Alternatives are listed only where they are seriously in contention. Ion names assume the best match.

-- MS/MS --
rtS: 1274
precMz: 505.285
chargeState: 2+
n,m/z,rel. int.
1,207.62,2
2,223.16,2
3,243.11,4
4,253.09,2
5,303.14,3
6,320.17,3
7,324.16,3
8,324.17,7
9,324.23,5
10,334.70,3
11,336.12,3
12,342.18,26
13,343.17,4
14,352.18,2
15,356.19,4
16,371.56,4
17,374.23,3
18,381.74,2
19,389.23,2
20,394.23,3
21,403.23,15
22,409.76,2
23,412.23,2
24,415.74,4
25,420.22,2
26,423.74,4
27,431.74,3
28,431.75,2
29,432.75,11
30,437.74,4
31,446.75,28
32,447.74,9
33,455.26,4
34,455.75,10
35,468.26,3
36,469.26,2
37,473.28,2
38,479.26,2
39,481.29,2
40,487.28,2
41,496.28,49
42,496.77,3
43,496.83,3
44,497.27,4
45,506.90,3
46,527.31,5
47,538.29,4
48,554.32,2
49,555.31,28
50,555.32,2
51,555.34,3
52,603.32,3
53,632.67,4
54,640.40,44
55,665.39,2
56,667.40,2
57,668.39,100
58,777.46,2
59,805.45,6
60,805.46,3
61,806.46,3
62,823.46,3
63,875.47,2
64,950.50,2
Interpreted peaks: 342.18 y3 | 455.26 y4 | 665.39 y6 | 555.31 b5 | 668.39 b6 | 334.70 b6 2+ | 805.45 b7 | 403.23 b7 2+ | 446.75 b8 2+ | 324.17 y3-H2O | 538.29 b5-NH3 | 394.23 b7-H2O 2+ | 875.47 b8-NH3 | 437.74 b8-H2O 2+ | 527.31 a5 | 640.40 a6 | 496.28 p-H2O 2+ | 496.77 p-NH3 2+ | 324.23 PLL internal
Ranked matches:
1. RGMPLLHSV (99%)
Formula: C44H76N14O11S; Theoretical neutral mass: 1008.5539 Da; Intensity explained: 70%; Protein: Long-chain fatty acid transport protein 5 (Slc27a5, Q4LDG0); Residues: 208-216; Observed mass: 1008.555 Da

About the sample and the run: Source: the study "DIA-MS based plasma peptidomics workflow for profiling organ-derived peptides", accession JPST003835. The sample material stems from Mus musculus. Experimental condition: material: plasma; extract: endogenous peptide extract. Prep note: protease digestion skipped. Analysis was carried out on timsTOF HT.